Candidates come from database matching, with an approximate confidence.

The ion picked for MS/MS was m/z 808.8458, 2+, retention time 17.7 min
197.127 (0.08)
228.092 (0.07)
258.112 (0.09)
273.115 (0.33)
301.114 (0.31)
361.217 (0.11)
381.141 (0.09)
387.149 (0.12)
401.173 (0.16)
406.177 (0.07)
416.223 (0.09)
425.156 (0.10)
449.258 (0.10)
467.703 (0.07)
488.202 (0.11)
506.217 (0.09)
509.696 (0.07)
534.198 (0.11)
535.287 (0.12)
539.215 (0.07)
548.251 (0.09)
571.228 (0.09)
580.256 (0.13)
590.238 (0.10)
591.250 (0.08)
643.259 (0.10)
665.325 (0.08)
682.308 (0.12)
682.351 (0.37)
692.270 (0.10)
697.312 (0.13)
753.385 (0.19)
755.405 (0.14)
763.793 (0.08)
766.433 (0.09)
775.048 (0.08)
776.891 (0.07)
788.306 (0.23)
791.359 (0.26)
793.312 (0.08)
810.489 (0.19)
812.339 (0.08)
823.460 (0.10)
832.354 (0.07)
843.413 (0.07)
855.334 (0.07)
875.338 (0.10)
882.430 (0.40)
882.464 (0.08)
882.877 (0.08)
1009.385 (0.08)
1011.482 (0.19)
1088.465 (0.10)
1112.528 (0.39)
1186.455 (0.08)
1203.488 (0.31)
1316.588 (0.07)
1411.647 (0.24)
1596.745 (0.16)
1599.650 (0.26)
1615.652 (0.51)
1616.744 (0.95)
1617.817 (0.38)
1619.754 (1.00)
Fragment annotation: a2 273.115; b2 301.114; y6^2+ 406.177; b5 643.259; y5 682.308; b6-H2O 788.306; y8 1088.465; y9-NH3 1186.455; y9 1203.488; y10 1316.588
Best hit: (cam)-NEIDNYEEDYQK
Probability: 35%
Other contenders: NE(cam)IDNYEEDYQK (25%)
Neutral mass: 1615.677 Da

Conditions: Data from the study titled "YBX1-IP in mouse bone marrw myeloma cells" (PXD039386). The sample derives from Mus musculus. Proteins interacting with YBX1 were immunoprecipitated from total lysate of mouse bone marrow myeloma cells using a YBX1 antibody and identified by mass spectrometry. Sample conditions: material: bone marrow myeloma cells; treatment: immunoprecipitation with anti-YBX1 antibody; extract: YBX1 immunoprecipitate, in-gel trypsin digest. Protease used: trypsin. Run on Q Exactive HF, fragmented with CID.